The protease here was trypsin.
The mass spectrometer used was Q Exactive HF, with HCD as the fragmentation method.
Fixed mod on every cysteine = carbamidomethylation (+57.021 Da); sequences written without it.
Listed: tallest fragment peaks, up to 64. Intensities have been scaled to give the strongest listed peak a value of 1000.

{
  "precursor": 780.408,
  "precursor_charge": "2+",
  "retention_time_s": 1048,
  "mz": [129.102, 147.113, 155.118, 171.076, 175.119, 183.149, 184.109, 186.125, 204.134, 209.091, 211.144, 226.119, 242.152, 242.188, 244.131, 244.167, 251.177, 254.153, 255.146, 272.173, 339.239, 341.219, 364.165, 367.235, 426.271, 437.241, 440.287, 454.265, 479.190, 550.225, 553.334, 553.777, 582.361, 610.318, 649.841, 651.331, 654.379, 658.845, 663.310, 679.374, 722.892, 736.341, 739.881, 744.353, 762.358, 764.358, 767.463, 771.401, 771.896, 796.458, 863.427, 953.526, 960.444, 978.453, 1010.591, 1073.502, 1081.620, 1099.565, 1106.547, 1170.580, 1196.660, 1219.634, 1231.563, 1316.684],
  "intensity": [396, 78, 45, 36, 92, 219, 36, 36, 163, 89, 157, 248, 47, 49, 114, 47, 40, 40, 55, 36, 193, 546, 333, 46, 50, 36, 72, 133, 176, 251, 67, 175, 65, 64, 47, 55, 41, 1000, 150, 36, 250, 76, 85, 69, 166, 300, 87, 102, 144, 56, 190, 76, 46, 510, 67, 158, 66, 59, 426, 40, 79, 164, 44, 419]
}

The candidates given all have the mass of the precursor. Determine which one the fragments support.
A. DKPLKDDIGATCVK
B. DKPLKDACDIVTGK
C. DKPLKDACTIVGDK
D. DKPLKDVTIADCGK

DKPLKDVTIADCGK, choice D. Number of matched b and y ions: 13 for A, 14 for B, 14 for C and 23 for D.

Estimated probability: 0.99
Explained peaks:
y1-H2O: 129.102
y1: 147.113
internal PL-CO: 183.149
y2-H2O: 186.125
y2: 204.134
internal PL: 211.144
b2-H2O: 226.119
internal LK: 242.188
b2: 244.131
internal KPL: 339.239
y3: 364.165
a4: 426.271
b4-NH3: 437.241
b4: 454.265
y4: 479.190
y5: 550.225
internal PLKDV: 553.334
y10²⁺: 553.777
b5: 582.361
y11²⁺: 610.318
y12-H2O²⁺: 649.841
internal PLKDVT: 654.379
y12²⁺: 658.845
y6: 663.310
b6-H2O: 679.374
y13²⁺: 722.892
y7: 764.358
prec-H2O²⁺: 771.401
prec-NH3²⁺: 771.896
b7: 796.458
y8: 863.427
y9-H2O: 960.444
y9: 978.453
b9: 1010.591
b10: 1081.620
y10: 1106.547
b11: 1196.660
y11: 1219.634
y12: 1316.684